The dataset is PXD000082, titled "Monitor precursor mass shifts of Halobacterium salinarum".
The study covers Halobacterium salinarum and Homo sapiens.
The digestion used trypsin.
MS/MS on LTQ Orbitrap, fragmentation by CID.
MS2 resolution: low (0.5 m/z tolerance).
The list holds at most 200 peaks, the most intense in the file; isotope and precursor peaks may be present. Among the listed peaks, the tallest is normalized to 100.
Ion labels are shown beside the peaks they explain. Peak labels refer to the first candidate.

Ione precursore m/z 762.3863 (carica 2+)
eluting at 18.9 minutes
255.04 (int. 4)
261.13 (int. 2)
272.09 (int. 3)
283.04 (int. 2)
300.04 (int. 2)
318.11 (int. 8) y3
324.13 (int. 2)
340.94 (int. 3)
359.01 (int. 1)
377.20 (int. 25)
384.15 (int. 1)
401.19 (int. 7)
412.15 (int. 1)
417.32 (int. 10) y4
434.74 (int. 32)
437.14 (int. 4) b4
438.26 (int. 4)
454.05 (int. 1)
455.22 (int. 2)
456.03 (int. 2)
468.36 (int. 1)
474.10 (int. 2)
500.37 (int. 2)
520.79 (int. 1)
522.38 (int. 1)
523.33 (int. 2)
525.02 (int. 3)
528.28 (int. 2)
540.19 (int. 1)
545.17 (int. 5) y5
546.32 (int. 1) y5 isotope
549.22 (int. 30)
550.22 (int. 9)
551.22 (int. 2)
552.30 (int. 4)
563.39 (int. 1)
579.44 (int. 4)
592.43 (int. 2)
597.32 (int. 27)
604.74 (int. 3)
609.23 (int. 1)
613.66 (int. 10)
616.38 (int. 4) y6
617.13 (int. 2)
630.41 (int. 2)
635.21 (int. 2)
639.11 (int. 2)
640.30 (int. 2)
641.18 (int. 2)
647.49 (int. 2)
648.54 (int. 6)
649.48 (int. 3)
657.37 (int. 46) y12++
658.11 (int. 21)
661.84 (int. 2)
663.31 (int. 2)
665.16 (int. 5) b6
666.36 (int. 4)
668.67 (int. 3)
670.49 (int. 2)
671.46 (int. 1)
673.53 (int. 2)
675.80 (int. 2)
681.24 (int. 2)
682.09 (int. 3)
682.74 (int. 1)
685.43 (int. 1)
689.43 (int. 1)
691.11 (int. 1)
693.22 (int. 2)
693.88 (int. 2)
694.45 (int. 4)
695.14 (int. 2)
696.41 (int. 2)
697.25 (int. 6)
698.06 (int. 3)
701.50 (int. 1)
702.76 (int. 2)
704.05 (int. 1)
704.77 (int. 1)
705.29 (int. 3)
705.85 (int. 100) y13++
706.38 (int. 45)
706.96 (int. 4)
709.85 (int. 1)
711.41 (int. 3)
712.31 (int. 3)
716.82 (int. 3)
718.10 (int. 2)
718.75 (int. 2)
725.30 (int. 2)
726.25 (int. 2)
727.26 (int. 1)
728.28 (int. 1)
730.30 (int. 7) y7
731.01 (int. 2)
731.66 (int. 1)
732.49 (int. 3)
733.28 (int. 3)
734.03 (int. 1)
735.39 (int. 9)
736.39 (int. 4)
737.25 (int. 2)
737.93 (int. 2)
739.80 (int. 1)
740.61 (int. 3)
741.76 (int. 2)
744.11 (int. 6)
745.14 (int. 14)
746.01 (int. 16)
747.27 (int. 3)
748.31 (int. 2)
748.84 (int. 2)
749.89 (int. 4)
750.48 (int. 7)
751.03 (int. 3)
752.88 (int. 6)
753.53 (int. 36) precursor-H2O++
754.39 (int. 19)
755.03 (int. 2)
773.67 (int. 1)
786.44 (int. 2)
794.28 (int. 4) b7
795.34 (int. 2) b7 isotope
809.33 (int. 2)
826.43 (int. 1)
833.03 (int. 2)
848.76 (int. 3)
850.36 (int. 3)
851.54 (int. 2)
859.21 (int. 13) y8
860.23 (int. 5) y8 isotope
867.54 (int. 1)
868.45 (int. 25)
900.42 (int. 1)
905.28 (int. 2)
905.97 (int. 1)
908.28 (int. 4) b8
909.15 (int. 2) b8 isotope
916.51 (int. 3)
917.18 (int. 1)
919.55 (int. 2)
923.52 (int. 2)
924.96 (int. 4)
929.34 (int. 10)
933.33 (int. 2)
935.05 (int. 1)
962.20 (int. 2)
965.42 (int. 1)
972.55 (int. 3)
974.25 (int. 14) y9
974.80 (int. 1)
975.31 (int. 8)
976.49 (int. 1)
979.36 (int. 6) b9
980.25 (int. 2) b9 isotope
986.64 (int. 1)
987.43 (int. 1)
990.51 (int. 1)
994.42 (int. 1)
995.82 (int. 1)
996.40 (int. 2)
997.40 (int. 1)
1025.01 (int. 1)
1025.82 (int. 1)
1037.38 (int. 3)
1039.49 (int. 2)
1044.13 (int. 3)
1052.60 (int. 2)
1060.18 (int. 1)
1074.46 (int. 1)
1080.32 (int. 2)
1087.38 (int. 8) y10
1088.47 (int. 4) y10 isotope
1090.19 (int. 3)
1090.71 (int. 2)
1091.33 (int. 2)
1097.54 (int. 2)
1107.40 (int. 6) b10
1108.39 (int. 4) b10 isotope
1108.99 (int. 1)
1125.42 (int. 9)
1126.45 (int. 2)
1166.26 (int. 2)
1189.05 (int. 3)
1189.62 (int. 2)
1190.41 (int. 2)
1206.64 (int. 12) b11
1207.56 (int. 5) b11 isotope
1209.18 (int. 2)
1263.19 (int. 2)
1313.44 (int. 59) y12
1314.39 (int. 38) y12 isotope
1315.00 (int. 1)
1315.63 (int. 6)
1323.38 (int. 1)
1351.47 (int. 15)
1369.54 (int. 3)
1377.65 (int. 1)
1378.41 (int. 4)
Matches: {"LPPEIDENAQVGNK": "99%"}
Molecular formula: C65H106N18O24 | Calculated monoisotopic mass: 1522.7627 Da | Share of listed intensity explained: 38% | Cleavages seen: 10 of 13 | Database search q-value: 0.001 | Protein: DNA 3'-5' helicase (uvrD, Q9HMB4) | Organism: Halobacterium salinarum | Stretches of unproven order: P3-E4, G12-K14